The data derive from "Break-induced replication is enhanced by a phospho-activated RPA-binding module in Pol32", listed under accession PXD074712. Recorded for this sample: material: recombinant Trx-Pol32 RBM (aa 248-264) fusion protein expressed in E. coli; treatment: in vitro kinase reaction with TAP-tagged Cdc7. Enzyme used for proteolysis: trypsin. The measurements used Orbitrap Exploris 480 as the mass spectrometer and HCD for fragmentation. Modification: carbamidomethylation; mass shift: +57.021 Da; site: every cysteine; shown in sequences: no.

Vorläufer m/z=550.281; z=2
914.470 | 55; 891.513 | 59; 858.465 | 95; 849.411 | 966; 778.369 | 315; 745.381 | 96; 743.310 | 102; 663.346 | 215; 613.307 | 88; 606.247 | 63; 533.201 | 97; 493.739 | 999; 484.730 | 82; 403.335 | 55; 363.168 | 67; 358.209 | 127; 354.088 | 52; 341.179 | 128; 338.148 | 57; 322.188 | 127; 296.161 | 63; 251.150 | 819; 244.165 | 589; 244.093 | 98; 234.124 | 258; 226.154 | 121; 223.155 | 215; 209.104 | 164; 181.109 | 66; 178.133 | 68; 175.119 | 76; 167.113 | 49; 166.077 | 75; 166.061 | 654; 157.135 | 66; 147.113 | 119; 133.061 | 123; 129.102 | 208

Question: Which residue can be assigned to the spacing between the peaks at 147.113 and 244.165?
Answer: With a residue mass of 97.053, proline (P) matches the gap of 97.052.

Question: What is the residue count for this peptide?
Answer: Residues: 10.

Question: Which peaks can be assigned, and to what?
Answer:
147.113	y1 +K
244.165	y2 +P
358.209	y3 +N
663.346	y6 +GFT
778.369	y7 +D
849.411	y8 +A
493.739	y9++ +H
251.150	b2 +IH
322.188	b3 +A
129.102	y1-H2O
226.154	y2-H2O
341.179	y3-NH3
484.730	y9-H2O++
223.155	a2
181.109	int HA-CO
209.104	int HA
244.093	int ADG
363.168	int FTN

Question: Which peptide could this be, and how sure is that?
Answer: IHADGFTNPK (prob. 99%)

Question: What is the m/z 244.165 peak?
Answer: The ion y2 gives the peak at m/z 244.165; it corresponds to the last 2 residues (PK), charge 1+.

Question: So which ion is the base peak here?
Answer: m/z 493.739 corresponds to y9++, i.e. the last 9 residues (HADGFTNPK), charge 2+.

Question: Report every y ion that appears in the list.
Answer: y1, y2, y3, y6, y7, y8 and y9.